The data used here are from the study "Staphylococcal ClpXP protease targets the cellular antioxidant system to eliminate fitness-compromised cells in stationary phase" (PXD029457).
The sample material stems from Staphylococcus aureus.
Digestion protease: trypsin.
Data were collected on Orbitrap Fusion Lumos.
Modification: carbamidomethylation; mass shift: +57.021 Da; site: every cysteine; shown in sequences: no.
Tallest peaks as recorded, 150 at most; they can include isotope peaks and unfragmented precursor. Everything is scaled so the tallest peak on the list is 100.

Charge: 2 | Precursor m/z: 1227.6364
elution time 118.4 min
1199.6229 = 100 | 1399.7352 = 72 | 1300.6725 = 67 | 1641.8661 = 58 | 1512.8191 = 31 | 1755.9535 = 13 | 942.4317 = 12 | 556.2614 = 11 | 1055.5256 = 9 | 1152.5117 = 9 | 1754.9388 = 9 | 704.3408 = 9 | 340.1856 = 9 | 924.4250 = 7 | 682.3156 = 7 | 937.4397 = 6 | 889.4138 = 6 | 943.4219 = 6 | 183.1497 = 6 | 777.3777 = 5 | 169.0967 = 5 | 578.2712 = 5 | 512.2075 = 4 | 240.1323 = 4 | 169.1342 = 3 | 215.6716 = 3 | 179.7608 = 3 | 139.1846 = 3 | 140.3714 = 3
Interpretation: PLETDGSIEIVTPGSEEALEVLR
Probability: 0.90
Mods: none; Formula: C106H176N26O40; Calculated monoisotopic mass: 2453.2537 Da; Precursor error: +1.8 ppm; Bonds covered: 8 of 22; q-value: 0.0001; Residues whose order the peaks leave open: P1-E3, T4-D5, G6-S7, P13-R23
Peak identities: a2 at 183.1497; b3 at 340.1856; b5 at 556.2614; b9-18 at 924.4250; b9 at 942.4317; b10 at 1055.5256; y11 at 1199.6229; y12 at 1300.6725; y13 at 1399.7352; y14 at 1512.8191; y15 at 1641.8661; y16 at 1754.9388; y16 M+1 at 1755.9535